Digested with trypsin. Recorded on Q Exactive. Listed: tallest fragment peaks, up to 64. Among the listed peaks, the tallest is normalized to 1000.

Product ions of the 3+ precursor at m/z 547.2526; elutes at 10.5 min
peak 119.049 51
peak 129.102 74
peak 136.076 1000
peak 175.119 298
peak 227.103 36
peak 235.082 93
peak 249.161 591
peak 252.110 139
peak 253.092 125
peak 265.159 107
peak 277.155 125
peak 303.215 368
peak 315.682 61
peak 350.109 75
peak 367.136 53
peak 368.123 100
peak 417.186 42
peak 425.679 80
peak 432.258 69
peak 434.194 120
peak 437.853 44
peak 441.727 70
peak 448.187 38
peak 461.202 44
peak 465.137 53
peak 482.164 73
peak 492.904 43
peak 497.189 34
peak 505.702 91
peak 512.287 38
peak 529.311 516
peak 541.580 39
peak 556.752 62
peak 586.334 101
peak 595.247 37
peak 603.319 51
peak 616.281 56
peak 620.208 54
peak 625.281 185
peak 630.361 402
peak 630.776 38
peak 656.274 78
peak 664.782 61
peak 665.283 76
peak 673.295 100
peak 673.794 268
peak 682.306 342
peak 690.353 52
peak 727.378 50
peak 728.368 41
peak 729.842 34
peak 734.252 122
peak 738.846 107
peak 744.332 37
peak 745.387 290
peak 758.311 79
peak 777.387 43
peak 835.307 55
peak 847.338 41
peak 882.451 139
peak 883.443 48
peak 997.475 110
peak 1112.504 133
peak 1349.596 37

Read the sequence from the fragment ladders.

Precursor record: m/z 547.2526 | charge 3+ | neutral mass 1638.736 Da.

y series (read from the C-terminus; start 19.018, water plus a proton):
y1 175.119: +156.101 = R
y2 303.215: +128.096 = K
y3 432.258: +129.043 = E
y4 529.311: +97.053 = P
y5 630.361: +101.050 = T
y6 745.387: +115.026 = D
y7 882.451: +137.064 = H
y8 997.475: +115.024 = D
y9 1112.504: +115.029 = D
Going from the last y ion to the whole peptide (MH+): 527.24 = residues left unassigned

Here is the b series, read from the N-terminus and starting from a proton (1.007):
b2 277.155: +276.148 = a gap that may be L/I + Y (this step gives no order)
b 758.311: +481.156 = residues left unassigned

b 277.155 plus y 1112.504 differs from the neutral mass plus two protons by 251.09 = a gap that may be H + N (this step gives no order)

The steps fix [276.148][251.09]DDHDTPEKR, where a mass stands for residues that they leave open.

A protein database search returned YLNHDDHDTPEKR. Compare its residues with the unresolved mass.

276.148 = YL (calculated 276.147)
251.09 = NH (calculated 251.102)
Its calculated mass is 1638.739 Da, and the precursor gives 1638.736.

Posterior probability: 0.99
Peaks accounted for: 136.08 [Y immonium] | 175.12 [y1] | 227.10 [int PE] | 249.16 [a2] | 252.11 [int NH] | 253.09 [int HD] | 265.16 [y4^2+] | 277.16 [b2] | 303.22 [y2] | 315.68 [y5^2+] | 367.14 [int NHD] | 368.12 [int HDD] | 432.26 [y3] | 441.73 [y7^2+] | 448.19 [b7^2+] | 482.16 [int NHDD] | 492.90 [y12^3+] | 497.19 [b8-NH3^2+] | 505.70 [b8^2+] | 512.29 [y4-NH3] | 529.31 [y4] | 541.58 [precursor-NH3^3+] | 556.75 [y9^2+] | 616.28 [y10-H2O^2+] | 625.28 [y10^2+] | 630.36 [y5] | 673.30 [y11-H2O^2+] | 673.79 [y11-NH3^2+] | 682.31 [y11^2+] | 727.38 [y6-H2O] | 728.37 [y6-NH3] | 729.84 [y12-H2O^2+] | 738.85 [y12^2+] | 745.39 [y6] | 758.31 [b6] | 882.45 [y7] | 997.48 [y8] | 1112.50 [y9]